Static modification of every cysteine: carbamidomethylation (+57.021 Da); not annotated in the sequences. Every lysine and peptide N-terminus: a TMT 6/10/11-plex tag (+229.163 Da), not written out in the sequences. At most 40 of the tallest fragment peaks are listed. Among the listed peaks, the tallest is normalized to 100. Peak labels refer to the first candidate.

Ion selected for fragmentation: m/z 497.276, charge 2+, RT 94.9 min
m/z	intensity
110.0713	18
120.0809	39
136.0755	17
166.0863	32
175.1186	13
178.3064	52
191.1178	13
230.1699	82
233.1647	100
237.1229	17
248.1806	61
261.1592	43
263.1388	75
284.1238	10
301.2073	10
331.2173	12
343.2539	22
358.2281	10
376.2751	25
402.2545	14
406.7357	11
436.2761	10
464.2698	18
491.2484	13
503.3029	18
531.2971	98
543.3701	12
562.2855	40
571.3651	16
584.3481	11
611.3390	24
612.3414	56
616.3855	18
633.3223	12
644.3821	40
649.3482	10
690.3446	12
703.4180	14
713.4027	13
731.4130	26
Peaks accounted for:
mz,ion
166.0863,y1
263.1388,y2
331.2173,b1
402.2545,b2
531.2971,b3
644.3821,b4
731.4130,b5
713.4027,b5-H2O
503.3029,a3
616.3855,a4
703.4180,a5
120.0809,imm(F)
230.1699,tag ion
Leading candidate: TAELSPF
Assignment confidence: 99%
Other candidates: none found
Mods: only the fixed ones
Protein match: 55 kDa erythrocyte membrane protein (Mpp1, P70290)
Protein positions: 390-396
Taxon: Mus musculus
Residues the ladder does not order: none

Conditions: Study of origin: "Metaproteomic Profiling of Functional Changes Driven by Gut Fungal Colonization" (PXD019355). The analysed material came from Mus musculus. Experimental condition: material: jejunal tissue. Digestion enzyme: trypsin. MS instrument: Orbitrap Fusion Lumos | fragmentation: HCD.